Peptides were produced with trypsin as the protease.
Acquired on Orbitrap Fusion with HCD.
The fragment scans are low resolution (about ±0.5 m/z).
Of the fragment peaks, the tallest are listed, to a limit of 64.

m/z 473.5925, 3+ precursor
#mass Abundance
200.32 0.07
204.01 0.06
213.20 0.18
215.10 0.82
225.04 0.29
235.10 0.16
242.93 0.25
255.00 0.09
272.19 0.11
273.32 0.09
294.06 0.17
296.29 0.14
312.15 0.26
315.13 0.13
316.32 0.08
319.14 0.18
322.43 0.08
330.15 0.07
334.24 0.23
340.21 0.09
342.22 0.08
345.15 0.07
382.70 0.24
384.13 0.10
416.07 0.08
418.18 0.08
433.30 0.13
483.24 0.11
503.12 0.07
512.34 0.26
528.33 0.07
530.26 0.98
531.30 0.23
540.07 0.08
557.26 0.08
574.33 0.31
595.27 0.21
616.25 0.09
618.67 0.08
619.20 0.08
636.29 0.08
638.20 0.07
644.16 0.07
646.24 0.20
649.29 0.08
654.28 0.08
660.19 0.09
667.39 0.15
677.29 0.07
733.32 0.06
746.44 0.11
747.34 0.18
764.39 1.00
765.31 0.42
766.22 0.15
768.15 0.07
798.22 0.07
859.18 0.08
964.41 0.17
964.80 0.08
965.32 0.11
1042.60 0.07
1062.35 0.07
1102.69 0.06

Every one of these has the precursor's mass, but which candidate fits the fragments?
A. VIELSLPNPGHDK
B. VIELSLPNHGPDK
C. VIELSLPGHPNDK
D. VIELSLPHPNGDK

D = VIELSLPHPNGDK.

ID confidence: very strong, 99%
Labelled peaks: 764.39 [y7] | 530.26 [y5] | 765.31 [y7 iso1] | 382.70 [y7++] | 334.24 [y6++] | 531.30 [y5 iso1] | 747.34 [y7-NH3] | 319.14 [y3] | 213.20 [b2] | 964.41 [y9] | 667.39 [y6] | 433.30 [y4] | 483.24 [y9++] | 649.29 [y6-H2O] | 322.43 [y9+++] | 342.22 [b3]